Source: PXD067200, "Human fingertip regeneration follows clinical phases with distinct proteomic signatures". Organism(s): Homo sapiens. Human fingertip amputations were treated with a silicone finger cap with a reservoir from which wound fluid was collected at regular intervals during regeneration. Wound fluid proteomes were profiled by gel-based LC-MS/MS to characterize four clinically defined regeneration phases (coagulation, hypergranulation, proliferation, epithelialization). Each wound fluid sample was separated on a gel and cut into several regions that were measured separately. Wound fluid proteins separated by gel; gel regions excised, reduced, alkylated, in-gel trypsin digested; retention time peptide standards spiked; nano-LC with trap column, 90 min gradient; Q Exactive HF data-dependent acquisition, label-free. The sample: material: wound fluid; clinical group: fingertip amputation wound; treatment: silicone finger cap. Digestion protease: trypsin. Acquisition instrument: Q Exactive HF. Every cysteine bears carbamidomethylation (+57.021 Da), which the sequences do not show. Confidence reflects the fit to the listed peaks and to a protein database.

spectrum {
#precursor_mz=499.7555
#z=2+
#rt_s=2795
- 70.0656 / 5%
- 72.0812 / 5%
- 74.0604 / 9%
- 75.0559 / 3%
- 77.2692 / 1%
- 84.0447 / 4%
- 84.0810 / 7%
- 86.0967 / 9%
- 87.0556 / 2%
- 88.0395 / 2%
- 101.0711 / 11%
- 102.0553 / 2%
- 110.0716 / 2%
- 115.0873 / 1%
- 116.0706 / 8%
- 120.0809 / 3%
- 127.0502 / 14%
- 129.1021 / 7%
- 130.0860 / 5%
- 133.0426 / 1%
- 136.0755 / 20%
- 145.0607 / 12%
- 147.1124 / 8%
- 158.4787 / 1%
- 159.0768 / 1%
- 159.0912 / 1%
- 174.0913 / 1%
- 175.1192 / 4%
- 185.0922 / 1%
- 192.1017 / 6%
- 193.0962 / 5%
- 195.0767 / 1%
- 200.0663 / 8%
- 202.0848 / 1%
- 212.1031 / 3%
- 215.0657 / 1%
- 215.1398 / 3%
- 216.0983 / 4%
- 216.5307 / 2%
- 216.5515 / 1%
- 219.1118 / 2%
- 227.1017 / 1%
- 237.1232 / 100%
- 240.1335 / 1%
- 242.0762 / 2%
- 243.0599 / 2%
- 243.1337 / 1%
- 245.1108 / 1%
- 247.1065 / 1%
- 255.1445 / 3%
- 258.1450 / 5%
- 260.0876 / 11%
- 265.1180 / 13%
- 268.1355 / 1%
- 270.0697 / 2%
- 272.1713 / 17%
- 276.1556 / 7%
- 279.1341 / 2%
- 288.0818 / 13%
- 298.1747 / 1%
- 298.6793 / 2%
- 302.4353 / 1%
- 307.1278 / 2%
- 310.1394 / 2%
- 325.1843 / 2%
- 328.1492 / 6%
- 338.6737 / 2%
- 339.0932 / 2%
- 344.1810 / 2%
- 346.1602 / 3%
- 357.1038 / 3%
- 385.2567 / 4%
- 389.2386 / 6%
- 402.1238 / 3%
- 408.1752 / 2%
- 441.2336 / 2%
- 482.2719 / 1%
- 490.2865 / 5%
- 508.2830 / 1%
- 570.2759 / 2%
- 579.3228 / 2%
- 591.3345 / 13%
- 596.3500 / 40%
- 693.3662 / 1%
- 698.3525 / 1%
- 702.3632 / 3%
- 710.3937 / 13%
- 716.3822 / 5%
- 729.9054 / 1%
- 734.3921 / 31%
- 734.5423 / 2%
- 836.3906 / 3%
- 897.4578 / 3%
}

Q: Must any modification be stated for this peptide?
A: Yes, this peptide has methylation on E3.

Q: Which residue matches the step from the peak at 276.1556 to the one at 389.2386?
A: Gap 113.0830: leucine or isoleucine (L/I), residue mass 113.0841.

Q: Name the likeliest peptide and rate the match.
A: TYE[+14.0157]TTLEK, 90%

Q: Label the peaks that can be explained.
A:
- 74.0604: a1
- 84.0447: immonium E-H2O
- 84.0810: immonium K-NH3
- 86.0967: immonium L/I
- 102.0553: immonium E
- 129.1021: y1-H2O
- 130.0860: y1-NH3
- 136.0755: immonium Y
- 147.1124: y1
- 215.1398: int TL
- 227.1017: int E[+14.0157]T-H2O
- 237.1232: a2
- 243.1337: int LE
- 245.1108: int E[+14.0157]T
- 247.1065: b2-H2O
- 258.1450: y2-H2O
- 265.1180: b2
- 276.1556: y2
- 279.1341: int YE[+14.0157]-CO
- 307.1278: int YE[+14.0157]
- 328.1492: int E[+14.0157]TT-H2O
- 344.1810: int TLE
- 346.1602: int E[+14.0157]TT
- 389.2386: y3
- 408.1752: b3
- 490.2865: y4
- 591.3345: y5
- 716.3822: y6-H2O
- 734.3921: y6
- 897.4578: y7

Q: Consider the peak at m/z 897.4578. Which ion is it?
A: At m/z 897.4578 the ion is y7, which denotes the last 7 residues (YETTLEK), charge 1+.